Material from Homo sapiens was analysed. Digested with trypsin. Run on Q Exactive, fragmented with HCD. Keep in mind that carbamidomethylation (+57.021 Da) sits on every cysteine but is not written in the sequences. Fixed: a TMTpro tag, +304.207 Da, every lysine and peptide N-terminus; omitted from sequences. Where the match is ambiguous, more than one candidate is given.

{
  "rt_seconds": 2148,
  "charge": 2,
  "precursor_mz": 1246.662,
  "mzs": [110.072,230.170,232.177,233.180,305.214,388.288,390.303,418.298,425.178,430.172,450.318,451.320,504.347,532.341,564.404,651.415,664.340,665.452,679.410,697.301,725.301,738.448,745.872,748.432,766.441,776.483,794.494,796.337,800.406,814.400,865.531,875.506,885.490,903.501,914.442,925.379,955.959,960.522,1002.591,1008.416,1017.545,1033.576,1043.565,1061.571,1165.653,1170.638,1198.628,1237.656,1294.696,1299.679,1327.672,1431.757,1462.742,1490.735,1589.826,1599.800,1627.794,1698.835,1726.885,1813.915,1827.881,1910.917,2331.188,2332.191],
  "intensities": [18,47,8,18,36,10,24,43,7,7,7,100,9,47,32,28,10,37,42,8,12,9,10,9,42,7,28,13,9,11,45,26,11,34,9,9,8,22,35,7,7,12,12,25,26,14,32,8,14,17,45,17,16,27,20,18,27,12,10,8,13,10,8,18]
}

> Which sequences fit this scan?
LNFSHGTHEYHAETIK (99%)

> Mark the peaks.
110.072 -> H immonium | 305.214 -> tag ion | 390.303 -> a1 | 418.298 -> b1 | 425.178 -> int. GTHE | 430.172 -> int. HEY | 451.320 -> y1 | 504.347 -> a2 | 532.341 -> b2 | 564.404 -> y2 | 651.415 -> a3 | 664.340 -> b9(2+) | 665.452 -> y3 | 679.410 -> b3 | 738.448 -> a4 | 745.872 -> b10(2+) | 748.432 -> b4-H2O | 766.441 -> b4 | 776.483 -> y4-H2O | 794.494 -> y4 | 814.400 -> b11(2+) | 865.531 -> y5 | 875.506 -> a5 | 885.490 -> b5-H2O | 903.501 -> b5 | 914.442 -> b13(2+) | 955.959 -> b14-H2O(2+) | 960.522 -> b6 | 1002.591 -> y6 | 1033.576 -> a7 | 1043.565 -> b7-H2O | 1061.571 -> b7 | 1165.653 -> y7 | 1170.638 -> a8 | 1198.628 -> b8 | 1237.656 -> prec-H2O(2+) | 1294.696 -> y8 | 1299.679 -> a9 | 1327.672 -> b9 | 1431.757 -> y9 | 1462.742 -> a10 | 1490.735 -> b10 | 1589.826 -> y11 | 1599.800 -> a11 | 1627.794 -> b11 | 1698.835 -> b12 | 1726.885 -> y12 | 1813.915 -> y13 | 1827.881 -> b13 | 1910.917 -> b14-H2O

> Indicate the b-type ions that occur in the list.
b1, b2, b3, b4, b5, b6, b7, b8, b9, b10, b11, b12 and b13.

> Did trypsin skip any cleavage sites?
Missed sites: 0.

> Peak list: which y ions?
y1, y2, y3, y4, y5, y6, y7, y8, y9, y11, y12 and y13.